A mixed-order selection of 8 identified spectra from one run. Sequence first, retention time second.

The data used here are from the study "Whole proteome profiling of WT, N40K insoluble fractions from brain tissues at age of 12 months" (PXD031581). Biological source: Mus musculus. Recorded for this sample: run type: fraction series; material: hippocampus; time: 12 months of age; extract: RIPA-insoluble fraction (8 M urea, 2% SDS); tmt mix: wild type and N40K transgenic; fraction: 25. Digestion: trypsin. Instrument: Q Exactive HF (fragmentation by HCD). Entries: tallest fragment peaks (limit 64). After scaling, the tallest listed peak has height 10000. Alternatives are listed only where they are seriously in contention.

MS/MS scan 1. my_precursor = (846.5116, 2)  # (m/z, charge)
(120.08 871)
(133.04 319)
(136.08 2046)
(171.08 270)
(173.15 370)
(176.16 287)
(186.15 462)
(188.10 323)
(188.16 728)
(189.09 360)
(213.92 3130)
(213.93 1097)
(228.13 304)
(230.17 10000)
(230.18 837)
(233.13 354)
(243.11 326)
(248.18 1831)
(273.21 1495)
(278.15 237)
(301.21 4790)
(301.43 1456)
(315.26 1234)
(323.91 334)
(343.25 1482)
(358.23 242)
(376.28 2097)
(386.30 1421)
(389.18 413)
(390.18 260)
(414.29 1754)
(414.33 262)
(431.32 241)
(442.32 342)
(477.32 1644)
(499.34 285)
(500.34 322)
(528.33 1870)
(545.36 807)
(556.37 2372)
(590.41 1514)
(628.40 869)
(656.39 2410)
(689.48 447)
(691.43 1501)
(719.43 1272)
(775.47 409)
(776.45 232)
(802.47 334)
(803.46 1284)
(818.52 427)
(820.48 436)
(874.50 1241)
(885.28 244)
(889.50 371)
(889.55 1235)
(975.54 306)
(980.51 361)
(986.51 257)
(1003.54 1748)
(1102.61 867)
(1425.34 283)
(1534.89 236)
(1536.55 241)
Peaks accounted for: 376.28: y1 +K(+229.16) | 477.32: y2 +T | 590.41: y3 +L | 689.48: y4 +V | 818.52: y5 +E | 889.55: y6 +A | 301.21: b1 +(+229.16)-A | 414.29: b2 +I | 528.33: b3 +N | 656.39: b4 +Q | 803.46: b5 +F | 874.50: b6 +A | 1003.54: b7 +E | 1102.61: b8 +V | 986.51: b7-NH3 | 273.21: a1 | 386.30: a2 | 500.34: a3 | 628.40: a4 | 775.47: a5 | 975.54: a7 | 228.13: internal-IN | 243.11: internal-NQ | 390.18: internal-NQF | 120.08: imm F | 230.17: whole tag
Sequence: (+229.16)-AINQFAEVLTK(+229.16), 99%
RT: 89.5 min

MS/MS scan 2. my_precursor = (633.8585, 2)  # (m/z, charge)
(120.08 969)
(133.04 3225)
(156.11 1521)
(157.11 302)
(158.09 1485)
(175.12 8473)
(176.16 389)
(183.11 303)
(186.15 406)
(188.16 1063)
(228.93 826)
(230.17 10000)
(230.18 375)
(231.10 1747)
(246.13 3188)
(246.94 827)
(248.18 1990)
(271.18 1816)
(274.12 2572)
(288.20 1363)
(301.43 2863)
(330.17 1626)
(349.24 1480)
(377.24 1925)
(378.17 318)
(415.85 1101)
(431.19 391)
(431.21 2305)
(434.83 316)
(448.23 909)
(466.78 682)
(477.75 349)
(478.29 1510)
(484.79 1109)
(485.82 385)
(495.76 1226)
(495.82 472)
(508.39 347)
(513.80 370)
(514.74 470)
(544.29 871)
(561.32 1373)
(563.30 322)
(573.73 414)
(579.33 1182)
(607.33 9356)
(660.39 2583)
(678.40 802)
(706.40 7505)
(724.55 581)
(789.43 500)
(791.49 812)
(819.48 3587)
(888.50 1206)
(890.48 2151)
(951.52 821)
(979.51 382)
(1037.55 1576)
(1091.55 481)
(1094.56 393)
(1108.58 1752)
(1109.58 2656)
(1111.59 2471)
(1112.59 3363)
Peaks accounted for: 175.12: y1 +R | 288.20: y2 +L | 448.23: y3 +C(+57.02) | 561.32: y4 +L | 660.39: y5 +V | 789.43: y6 +E | 890.48: y7 +T | 377.24: b1 +(+229.16)-F | 478.29: b2 +T | 607.33: b3 +E | 706.40: b4 +V | 819.48: b5 +L | 979.51: b6 +C(+57.02) | 157.11: y1-H2O | 158.09: y1-NH3 | 271.18: y2-NH3 | 431.21: y3-NH3 | 544.29: y4-NH3 | 349.24: a1 | 579.33: a3 | 678.40: a4 | 791.49: a5 | 951.52: a6 | 231.10: internal-TE | 246.13: internal-LC(+57.02)-CO | 274.12: internal-LC(+57.02) | 330.17: internal-TEV | 120.08: imm F | 133.04: imm C(cam) | 230.17: whole tag
Sequence: (+229.16)-FTEVLC(+57.02)LR, 99%
RT: 82.8 min

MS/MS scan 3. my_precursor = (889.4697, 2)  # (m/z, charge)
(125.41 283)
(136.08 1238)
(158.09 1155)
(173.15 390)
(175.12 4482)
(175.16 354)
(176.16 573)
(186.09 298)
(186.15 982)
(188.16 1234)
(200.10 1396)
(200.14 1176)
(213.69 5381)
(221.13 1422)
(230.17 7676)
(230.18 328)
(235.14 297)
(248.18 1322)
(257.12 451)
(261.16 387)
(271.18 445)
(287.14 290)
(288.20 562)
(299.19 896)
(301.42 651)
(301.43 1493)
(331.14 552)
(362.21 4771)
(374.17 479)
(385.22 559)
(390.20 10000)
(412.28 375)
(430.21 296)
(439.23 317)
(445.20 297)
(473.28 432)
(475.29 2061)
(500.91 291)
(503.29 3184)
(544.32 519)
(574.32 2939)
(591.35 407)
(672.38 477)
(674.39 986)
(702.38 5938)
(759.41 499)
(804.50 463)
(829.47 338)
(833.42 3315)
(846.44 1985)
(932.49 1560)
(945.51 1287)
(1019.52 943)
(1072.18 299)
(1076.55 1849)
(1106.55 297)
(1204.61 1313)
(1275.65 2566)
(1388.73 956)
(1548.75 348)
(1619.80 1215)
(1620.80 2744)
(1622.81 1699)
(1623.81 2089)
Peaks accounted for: 175.12: y1 +R | 288.20: y2 +I | 473.28: y4 +AN | 544.32: y5 +A | 672.38: y6 +Q | 759.41: y7 +S | 846.44: y8 +S | 945.51: y9 +V | 1076.55: y10 +M | 1204.61: y11 +Q | 1275.65: y12 +A | 1388.73: y13 +I | 390.20: b1 +(+229.16)-C(+57.02) | 503.29: b2 +I | 574.32: b3 +A | 702.38: b4 +Q | 833.42: b5 +M | 932.49: b6 +V | 1019.52: b7 +S | 1106.55: b8 +S | 158.09: y1-NH3 | 271.18: y2-NH3 | 385.22: y3-NH3 | 362.21: a1 | 475.29: a2 | 674.39: a4 | 186.09: internal-AN | 200.10: internal-AQ | 257.12: internal-AAN | 287.14: internal-SQA | 331.14: internal-AQM | 374.17: internal-SSQA | 430.21: internal-AQMV | 230.17: whole tag
Sequence: (+229.16)-C(+57.02)IAQMVSSQAANIR, 99%
RT: 72.0 min

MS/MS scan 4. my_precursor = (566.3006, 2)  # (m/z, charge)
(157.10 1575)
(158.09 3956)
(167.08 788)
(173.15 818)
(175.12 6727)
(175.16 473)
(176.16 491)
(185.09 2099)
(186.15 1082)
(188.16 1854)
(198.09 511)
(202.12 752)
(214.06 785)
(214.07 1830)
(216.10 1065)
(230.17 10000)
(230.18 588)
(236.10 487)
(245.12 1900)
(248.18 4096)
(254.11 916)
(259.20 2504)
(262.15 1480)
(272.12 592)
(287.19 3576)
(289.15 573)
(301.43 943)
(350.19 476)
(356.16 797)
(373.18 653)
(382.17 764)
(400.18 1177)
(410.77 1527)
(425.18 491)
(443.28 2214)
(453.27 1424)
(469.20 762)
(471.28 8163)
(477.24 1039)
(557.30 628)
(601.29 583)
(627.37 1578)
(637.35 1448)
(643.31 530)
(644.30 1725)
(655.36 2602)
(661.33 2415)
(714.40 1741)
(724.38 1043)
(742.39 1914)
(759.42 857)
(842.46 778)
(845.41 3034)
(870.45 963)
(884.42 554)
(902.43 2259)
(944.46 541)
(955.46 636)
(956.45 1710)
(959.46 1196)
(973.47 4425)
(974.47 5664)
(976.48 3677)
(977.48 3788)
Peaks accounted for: 175.12: y1 +R | 262.15: y2 +S | 477.24: y4 +SQ | 661.33: y6 +PS | 845.41: y8 +PS | 287.19: b1 +(+229.16)-G | 471.28: b3 +PS | 655.36: b5 +PS | 742.39: b6 +S | 870.45: b7 +Q | 158.09: y1-NH3 | 245.12: y2-NH3 | 373.18: y3-NH3 | 643.31: y6-H2O | 644.30: y6-NH3 | 453.27: b3-H2O | 637.35: b5-H2O | 724.38: b6-H2O | 259.20: a1 | 443.28: a3 | 627.37: a5 | 714.40: a6 | 842.46: a7 | 557.30: parent-H2O(2+) | 157.10: internal-PS-CO | 167.08: internal-PS-H2O | 185.09: internal-PS | 198.09: internal-SQ-H2O | 216.10: internal-SQ | 254.11: internal-SPS-H2O | 272.12: internal-SPS | 400.18: internal-PSSQ | 230.17: whole tag
Sequence: (+229.16)-GPSPSSQSR, 99%
RT: 14.1 min

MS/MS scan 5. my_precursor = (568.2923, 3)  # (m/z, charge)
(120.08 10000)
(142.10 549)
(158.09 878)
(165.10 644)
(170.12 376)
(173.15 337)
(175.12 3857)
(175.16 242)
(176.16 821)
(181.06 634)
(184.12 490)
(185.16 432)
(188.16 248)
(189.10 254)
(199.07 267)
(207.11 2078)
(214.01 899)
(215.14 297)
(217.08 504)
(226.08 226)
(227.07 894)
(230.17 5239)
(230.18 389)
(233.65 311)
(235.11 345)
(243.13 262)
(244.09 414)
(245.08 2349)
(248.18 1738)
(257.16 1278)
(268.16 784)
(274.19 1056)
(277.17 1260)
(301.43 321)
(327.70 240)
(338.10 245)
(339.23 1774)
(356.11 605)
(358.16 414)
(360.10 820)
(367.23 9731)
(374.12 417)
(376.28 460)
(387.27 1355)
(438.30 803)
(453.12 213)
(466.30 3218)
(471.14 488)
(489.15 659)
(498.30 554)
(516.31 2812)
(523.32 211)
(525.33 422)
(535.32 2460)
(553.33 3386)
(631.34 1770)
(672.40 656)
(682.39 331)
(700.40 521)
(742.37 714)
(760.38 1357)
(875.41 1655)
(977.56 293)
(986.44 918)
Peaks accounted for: 175.12: y1 +R | 274.19: y2 +V | 387.27: y3 +I | 516.31: y4 +E | 631.34: y5 +D | 760.38: y6 +E | 875.41: y7 +D | 367.23: b1 +(+229.16)-H | 184.12: b1(2+) | 466.30: b2 +V | 233.65: b2(2+) | 553.33: b3 +S | 277.17: b3(2+) | 700.40: b4 +F | 158.09: y1-NH3 | 257.16: y2-NH3 | 498.30: y4-H2O | 742.37: y6-H2O | 986.44: y8-NH3 | 535.32: b3-H2O | 268.16: b3-H2O(2+) | 682.39: b4-H2O | 339.23: a1 | 438.30: a2 | 525.33: a3 | 672.40: a4 | 207.11: internal-SF-CO | 215.14: internal-EI-CO | 217.08: internal-DE-CO | 227.07: internal-DE-H2O | 235.11: internal-SF | 243.13: internal-EI | 244.09: internal-QD | 245.08: internal-DE | 356.11: internal-EDE-H2O | 358.16: internal-DEI | 360.10: internal-DED | 374.12: internal-EDE | 489.15: internal-DEDE | 120.08: imm F | 230.17: whole tag
Sequence: (+229.16)-HVSFQDEDEIVR, 99%
RT: 43.3 min

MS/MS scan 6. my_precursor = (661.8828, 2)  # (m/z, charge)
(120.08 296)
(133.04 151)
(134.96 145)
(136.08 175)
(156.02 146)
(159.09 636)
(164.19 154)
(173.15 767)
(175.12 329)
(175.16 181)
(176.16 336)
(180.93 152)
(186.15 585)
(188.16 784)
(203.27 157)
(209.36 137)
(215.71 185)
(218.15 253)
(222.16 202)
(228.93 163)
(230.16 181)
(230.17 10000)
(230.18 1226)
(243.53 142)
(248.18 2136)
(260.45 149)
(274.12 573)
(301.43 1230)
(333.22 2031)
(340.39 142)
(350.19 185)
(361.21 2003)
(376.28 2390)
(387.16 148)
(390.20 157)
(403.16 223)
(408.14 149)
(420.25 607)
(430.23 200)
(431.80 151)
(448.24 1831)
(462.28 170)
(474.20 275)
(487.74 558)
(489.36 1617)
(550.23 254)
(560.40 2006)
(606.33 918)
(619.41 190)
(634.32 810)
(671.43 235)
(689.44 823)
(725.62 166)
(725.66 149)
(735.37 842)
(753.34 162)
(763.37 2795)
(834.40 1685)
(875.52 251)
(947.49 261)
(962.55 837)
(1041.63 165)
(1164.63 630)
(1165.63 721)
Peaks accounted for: 376.28: y1 +K(+229.16) | 489.36: y2 +L | 560.40: y3 +A | 689.44: y4 +E | 875.52: y5 +W | 962.55: y6 +S | 361.21: b1 +(+229.16)-M | 448.24: b2 +S | 634.32: b3 +W | 763.37: b4 +E | 834.40: b5 +A | 947.49: b6 +L | 671.43: y4-H2O | 430.23: b2-H2O | 333.22: a1 | 420.25: a2 | 606.33: a3 | 735.37: a4 | 274.12: internal-SW | 387.16: internal-WEA | 403.16: internal-SWE | 474.20: internal-SWEA | 159.09: imm W | 230.17: whole tag
Sequence: (+229.16)-MSWEALK(+229.16), 99%
RT: 74.0 min

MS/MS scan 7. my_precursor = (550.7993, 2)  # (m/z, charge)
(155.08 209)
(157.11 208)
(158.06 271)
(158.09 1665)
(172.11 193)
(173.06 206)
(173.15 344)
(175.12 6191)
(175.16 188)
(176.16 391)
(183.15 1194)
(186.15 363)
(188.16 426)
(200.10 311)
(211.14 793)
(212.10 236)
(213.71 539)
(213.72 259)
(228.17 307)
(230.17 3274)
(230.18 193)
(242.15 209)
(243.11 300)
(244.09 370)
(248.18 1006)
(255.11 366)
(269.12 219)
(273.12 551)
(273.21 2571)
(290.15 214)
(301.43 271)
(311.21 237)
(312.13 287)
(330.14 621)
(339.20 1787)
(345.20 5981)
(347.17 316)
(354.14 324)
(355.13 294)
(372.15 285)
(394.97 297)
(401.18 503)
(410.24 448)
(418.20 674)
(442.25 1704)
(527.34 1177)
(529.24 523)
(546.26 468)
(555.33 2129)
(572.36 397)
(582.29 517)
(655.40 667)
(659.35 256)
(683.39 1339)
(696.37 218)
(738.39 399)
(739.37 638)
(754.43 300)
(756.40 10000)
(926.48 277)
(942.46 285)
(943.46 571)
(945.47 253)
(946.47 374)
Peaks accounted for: 175.12: y1 +R | 290.15: y2 +D | 347.17: y3 +G | 418.20: y4 +A | 546.26: y5 +Q | 659.35: y6 +L | 756.40: y7 +P | 345.20: b1 +(+229.16)-D | 442.25: b2 +P | 555.33: b3 +L | 683.39: b4 +Q | 754.43: b5 +A | 926.48: b7 +GD | 157.11: y1-H2O | 158.09: y1-NH3 | 273.12: y2-NH3 | 330.14: y3-NH3 | 401.18: y4-NH3 | 529.24: y5-NH3 | 738.39: y7-H2O | 739.37: y7-NH3 | 527.34: a3 | 655.40: a4 | 172.11: internal-QA-CO | 173.06: internal-GD | 183.15: internal-PL-CO | 200.10: internal-QA | 211.14: internal-PL | 242.15: internal-LQ | 244.09: internal-AGD | 339.20: internal-PLQ | 372.15: internal-QAGD | 410.24: internal-PLQA | 582.29: internal-PLQAGD | 230.17: whole tag
Sequence: (+229.16)-DPLQAGDR, 99%
RT: 25.3 min

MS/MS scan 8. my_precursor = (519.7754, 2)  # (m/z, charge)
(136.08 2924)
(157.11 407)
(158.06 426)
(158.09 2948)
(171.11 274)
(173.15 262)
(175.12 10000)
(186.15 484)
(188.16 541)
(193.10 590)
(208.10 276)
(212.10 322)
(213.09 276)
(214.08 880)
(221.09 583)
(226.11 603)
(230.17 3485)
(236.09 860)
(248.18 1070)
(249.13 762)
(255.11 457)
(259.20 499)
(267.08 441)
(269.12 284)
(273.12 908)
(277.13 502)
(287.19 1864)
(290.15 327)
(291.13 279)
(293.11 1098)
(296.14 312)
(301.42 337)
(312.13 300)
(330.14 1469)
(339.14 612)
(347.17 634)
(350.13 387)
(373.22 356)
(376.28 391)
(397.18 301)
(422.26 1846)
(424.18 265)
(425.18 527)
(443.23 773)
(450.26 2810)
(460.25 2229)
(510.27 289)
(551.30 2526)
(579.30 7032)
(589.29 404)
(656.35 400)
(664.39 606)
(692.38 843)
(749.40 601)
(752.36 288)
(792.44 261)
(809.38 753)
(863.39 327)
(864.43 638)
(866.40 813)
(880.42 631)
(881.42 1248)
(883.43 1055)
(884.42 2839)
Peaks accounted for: 175.12: y1 +R | 290.15: y2 +D | 347.17: y3 +G | 460.25: y4 +I | 589.29: y5 +E | 752.36: y6 +Y | 287.19: b1 +(+229.16)-G | 450.26: b2 +Y | 579.30: b3 +E | 692.38: b4 +I | 749.40: b5 +G | 864.43: b6 +D | 157.11: y1-H2O | 158.09: y1-NH3 | 273.12: y2-NH3 | 330.14: y3-NH3 | 443.23: y4-NH3 | 259.20: a1 | 422.26: a2 | 551.30: a3 | 664.39: a4 | 171.11: internal-IG | 293.11: internal-YE | 136.08: imm Y | 230.17: whole tag
Sequence: (+229.16)-GYEIGDR, 99%
RT: 25.2 min